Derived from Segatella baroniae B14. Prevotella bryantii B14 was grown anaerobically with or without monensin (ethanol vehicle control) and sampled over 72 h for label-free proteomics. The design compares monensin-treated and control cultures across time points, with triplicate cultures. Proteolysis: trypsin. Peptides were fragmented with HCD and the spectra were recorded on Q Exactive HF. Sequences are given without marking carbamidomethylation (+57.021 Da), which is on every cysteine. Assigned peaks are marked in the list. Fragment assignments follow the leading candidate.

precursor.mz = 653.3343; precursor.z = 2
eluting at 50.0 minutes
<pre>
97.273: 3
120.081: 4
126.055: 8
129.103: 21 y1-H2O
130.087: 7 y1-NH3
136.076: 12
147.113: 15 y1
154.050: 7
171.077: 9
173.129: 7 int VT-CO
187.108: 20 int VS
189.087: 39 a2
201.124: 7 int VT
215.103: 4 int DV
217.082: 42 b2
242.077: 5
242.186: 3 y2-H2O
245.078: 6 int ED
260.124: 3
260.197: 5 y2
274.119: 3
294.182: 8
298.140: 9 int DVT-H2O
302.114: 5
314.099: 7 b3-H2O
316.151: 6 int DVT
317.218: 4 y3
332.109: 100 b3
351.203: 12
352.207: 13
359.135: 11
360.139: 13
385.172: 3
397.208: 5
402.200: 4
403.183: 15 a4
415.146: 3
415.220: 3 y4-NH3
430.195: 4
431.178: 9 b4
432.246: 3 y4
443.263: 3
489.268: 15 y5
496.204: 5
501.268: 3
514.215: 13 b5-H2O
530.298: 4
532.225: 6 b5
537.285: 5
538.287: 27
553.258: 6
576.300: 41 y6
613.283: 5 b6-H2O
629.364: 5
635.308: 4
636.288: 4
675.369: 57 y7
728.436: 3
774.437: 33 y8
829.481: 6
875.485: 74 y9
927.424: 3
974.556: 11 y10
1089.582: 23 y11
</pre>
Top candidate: SEDVTVVSGS(fo)GLK (confidence 90%)
Precursor mass error: +6.2 ppm; Cleavages seen: 11 of 12; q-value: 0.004; Source protein: Putative lipoprotein (PBR_1365, D8DUP2); Residues: 77-89; Organism: Segatella baroniae; Measured neutral mass: 1304.654 Da; Order not fixed by the main ion series: S1-E2